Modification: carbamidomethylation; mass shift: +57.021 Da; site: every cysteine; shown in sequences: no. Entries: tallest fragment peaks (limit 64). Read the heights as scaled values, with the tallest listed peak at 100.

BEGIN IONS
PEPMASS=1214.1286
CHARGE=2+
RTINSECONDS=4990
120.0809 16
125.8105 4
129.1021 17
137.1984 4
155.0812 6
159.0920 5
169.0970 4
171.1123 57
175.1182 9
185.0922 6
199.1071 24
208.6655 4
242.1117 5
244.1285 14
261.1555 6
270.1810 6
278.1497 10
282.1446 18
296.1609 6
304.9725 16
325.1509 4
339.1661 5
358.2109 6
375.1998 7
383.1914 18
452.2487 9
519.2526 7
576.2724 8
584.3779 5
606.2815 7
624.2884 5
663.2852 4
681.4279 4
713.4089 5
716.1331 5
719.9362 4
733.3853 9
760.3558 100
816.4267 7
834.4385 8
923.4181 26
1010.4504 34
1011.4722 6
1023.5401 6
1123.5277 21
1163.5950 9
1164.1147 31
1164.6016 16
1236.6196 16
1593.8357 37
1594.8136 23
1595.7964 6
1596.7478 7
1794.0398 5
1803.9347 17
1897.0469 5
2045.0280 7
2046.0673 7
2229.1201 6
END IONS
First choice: TPPSPGSPLPFLLLSYPSGGSGGGGK
Est. probability: 0.99
Modifications: none | Chemical formula: C111H171N27O34 | Backbone bonds with an ion: 15 of 25 | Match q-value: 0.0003 | Residues the ladder does not order: P5-S7, P8-L9, P10-L12, P17-S18, G20-S21, G24-K26
Annotation:
261.1555 → y3 +GGK
375.1998 → y5 +GG
519.2526 → y7 +GS
576.2724 → y8 +G
760.3558 → y10 +PS
923.4181 → y11 +Y
1010.4504 → y12 +S
1123.5277 → y13 +L
1236.6196 → y14 +L
1593.8357 → y17 +PFL
1803.9347 → y19 +PL
2229.1201 → y24
1163.5950 → y25 2+ +P
199.1071 → b2 +TP
296.1609 → b3 +P
383.1914 → b4 +S
624.2884 → b7 +PGS
834.4385 → b9 +PL
129.1021 → y1-H2O
244.1285 → y3-NH3
278.1497 → b3-H2O
606.2815 → b7-H2O
816.4267 → b9-H2O
171.1123 → a2
155.0812 → int PG
185.0922 → int PS
242.1117 → int SPG
282.1446 → int PPS
339.1661 → int PSPG
358.2109 → int LPF
452.2487 → int PGSPL
584.3779 → int PFLLL
681.4279 → int PLPFLL
120.0809 → Imm-F

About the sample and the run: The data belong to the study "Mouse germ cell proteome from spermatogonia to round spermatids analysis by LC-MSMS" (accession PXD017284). Source species: Mus musculus. Conditions of this sample: material: male germ cells; fraction: fraction 5. Peptides were produced with trypsin as the protease. MS instrument: Q Exactive HF | fragmentation: HCD.